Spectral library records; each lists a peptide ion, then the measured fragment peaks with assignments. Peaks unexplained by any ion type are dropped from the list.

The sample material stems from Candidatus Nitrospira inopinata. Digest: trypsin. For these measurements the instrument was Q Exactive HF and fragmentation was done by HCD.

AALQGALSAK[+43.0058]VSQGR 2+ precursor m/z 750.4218
143.082	16	b2
175.119	58	y1
232.141	19	y2
242.150	50	int. LQ
256.166	28	b3
257.125	16	int. QGA
313.187	18	int. ALQ
384.225	20	b4
447.232	52	y4
512.284	15	b6
546.301	35	y5
717.400	24	y6
788.440	34	y7
858.445	28	y8-NH3
875.471	94	y8
971.530	15	y9-NH3
988.556	63	y9
1059.594	24	y10
1099.588	30	y11-NH3
1116.615	100	y11
1227.646	17	y12-NH3
1244.674	21	y12
Probability: 90%